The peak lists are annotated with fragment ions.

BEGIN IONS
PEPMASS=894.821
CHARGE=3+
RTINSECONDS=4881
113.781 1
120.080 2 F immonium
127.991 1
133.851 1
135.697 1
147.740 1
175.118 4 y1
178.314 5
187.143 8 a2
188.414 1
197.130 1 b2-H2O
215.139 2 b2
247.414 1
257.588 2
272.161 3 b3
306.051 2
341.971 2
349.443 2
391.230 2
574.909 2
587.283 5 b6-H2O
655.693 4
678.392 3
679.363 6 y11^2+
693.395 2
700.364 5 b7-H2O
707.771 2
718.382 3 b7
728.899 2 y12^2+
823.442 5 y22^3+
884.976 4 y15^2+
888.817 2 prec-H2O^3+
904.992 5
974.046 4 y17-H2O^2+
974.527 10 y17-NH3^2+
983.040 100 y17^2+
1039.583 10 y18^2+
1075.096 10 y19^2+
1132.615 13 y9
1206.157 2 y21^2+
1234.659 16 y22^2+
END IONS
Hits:
1. TLGFDALPVNVVVPQTFNERPGRR: 0.90
Modifications: none
Elemental formula: C120H192N36O34
Share of listed intensity explained: 85%
Bonds covered: 10 of 23
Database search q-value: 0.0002
Observed mass: 2681.441 Da
Residues whose order the peaks leave open: T1-L2, F4-D5, P8-V9, N10-V12, P14-Q15, T16-R23

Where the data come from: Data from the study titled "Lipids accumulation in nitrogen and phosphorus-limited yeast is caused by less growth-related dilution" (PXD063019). The study's record names Yarrowia lipolytica and Rhodotorula toruloides. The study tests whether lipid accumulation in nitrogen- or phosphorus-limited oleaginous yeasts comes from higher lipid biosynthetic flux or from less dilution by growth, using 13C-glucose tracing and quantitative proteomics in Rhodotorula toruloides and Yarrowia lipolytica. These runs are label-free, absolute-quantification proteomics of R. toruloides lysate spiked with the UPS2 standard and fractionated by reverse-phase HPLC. Sample details: strain: IFO0880; material: cells; method: label-free data-dependent acquisition, Orbitrap Fusion Lumos. Proteolytic enzyme: trypsin. For these spectra the fragmentation method was HCD.